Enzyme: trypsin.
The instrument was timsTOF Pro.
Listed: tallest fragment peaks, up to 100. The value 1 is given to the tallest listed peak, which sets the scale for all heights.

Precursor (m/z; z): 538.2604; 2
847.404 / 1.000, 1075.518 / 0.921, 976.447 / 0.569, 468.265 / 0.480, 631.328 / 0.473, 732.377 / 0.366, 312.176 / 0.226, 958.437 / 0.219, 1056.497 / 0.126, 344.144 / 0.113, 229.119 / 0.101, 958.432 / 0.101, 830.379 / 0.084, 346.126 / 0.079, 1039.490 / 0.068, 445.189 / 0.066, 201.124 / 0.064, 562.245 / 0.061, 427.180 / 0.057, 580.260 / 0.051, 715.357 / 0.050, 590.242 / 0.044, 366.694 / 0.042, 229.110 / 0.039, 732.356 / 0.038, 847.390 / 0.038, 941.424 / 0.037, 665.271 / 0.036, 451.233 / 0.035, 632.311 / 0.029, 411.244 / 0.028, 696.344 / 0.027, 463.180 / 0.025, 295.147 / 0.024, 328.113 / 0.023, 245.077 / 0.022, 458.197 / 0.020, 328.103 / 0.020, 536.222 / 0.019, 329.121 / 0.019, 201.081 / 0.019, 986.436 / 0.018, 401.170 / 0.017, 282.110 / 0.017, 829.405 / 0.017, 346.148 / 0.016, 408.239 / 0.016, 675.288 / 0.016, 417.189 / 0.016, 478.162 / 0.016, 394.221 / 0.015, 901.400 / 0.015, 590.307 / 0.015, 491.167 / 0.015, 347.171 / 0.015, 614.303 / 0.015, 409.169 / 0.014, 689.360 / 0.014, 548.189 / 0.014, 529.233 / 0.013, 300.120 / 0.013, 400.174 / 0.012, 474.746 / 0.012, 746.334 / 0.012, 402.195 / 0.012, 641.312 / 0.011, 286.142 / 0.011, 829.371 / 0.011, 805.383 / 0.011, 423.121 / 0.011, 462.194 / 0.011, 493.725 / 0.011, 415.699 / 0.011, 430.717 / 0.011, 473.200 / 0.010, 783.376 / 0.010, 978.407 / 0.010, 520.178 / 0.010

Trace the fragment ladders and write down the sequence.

Precursor (2+) at m/z 538.2604: neutral mass 1074.506 Da.

From the C-terminus, the y series, with water plus one proton (19.018) as its origin:
y2 312.176: +293.158 = a mass that would fit H + R
y3 411.244: +99.068 = V
y4 468.265: +57.021 = G
y5 631.328: +163.063 = Y
y6 732.377: +101.049 = T
y7 847.404: +115.027 = D
y8 976.447: +129.043 = E
Remainder from the last y ion to MH+: 99.07 = V

Series: b; read from: N-terminus; start: a proton (1.007):
b2 229.119: +228.112 = a mass that would fit D + L/I, or E + V, or M + P
b3 344.144: +115.025 = D
b4 445.189: +101.045 = T
b6 665.271: +220.082 = a mass that would fit G + Y
b8 901.400: +236.129 = a mass that would fit H + V
Step from the final b ion to the whole peptide (MH+ - H2O): 156.10 = R

Joining the ladders at b 901.400 and y 312.176: 137.06 = H

Sequence matched: VEDTYGVHR (theoretical mass 1074.509 Da).

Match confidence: 0.99
Peak assignments: 201.124 is a2, 229.119 is b2, 245.077 is int ED, 295.147 is y2-17, 312.176 is y2, 344.144 is b3, 366.694 is y6^2, 394.221 is y3-17, 411.244 is y3, 427.180 is b4-18, 445.189 is b4, 451.233 is y4-17, 468.265 is y4, 590.242 is b5-18, 614.303 is y5-17, 631.328 is y5, 665.271 is b6, 715.357 is y6-17, 732.377 is y6, 746.334 is b7-18, 830.379 is y7-17, 847.404 is y7, 901.400 is b8, 958.437 is y8-18, 976.447 is y8, 1075.518 is precursor